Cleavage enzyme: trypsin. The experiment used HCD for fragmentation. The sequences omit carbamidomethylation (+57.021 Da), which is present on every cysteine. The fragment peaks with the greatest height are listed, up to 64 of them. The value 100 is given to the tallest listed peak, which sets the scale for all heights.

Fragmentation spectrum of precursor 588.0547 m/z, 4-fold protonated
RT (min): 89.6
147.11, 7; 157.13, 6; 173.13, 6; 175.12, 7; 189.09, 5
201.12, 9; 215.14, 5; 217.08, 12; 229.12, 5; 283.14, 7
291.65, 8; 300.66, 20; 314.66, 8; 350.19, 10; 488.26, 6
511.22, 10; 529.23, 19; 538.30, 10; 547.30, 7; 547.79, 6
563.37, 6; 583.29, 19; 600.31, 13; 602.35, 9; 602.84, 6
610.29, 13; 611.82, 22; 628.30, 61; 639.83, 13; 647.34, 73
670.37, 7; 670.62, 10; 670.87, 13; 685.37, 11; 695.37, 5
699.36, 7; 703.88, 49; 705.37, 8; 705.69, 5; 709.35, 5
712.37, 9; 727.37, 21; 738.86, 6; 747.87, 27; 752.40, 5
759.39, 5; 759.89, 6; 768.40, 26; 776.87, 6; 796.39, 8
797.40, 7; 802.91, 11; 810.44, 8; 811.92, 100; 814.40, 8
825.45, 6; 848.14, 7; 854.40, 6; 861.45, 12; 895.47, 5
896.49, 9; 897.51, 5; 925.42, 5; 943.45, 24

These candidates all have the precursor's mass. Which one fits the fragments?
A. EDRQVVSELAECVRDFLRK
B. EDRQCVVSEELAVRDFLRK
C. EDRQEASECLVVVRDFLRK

A

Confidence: 0.99
What each peak is: 147.11 = y1, 563.37 = y4, 547.30 = y8++, 611.82 = y9++, 647.34 = y10++, 703.88 = y11++, 768.40 = y12++, 811.92 = y13++, 861.45 = y14++, 529.23 = b4, 628.30 = b5, 314.66 = b5++, 727.37 = b6, 814.40 = b7, 943.45 = b8, 538.30 = y8-H2O++, 695.37 = y11-NH3++, 759.89 = y12-NH3++, 802.91 = y13-H2O++, 511.22 = b4-H2O, 610.29 = b5-H2O, 796.39 = b7-H2O, 217.08 = a2, 600.31 = a5